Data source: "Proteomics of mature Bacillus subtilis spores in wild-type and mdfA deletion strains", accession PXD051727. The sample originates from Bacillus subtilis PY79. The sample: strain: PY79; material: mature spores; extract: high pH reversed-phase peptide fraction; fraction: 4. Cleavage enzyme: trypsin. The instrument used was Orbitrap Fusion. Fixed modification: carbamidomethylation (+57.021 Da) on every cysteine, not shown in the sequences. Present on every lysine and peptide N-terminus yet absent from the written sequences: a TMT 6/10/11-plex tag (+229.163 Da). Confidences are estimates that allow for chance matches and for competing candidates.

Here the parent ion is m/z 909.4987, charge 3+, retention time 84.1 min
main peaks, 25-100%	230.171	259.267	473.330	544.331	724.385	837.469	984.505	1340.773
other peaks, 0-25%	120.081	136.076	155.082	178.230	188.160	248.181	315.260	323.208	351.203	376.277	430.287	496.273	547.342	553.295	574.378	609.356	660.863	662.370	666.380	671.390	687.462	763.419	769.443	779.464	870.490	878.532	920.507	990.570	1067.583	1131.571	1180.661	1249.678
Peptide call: HEIDIM(+15.99)FLAAPPGVSSELTPK (prob. 0.99)
Modified residues: oxidation on M6
Theoretical neutral mass: 2725.4766 Da
Mass error: -0.9 ppm
Share of listed intensity explained: 63%
Backbone bonds with an ion: 12 of 20
Protein: N-acetyl-gamma-glutamyl-phosphate reductase (argC, P23715)
Position in protein: 66-86
Species: Bacillus subtilis
Identified fragments: {"imm. F": 120.081, "int PG": 155.082, "whole tag": 230.171, "int PPGV": 351.203, "y1+": 376.277, "y2+": 473.330, "b2+": 496.273, "y3+": 574.378, "b3+": 609.356, "y11-NH3++": 662.370, "y4+": 687.462, "b4+": 724.385, "b5+": 837.469, "b6-CH4SO+": 920.507, "b6+": 984.505, "y7+": 990.570, "b7+": 1131.571, "b8-CH4SO+": 1180.661, "y11+": 1340.773}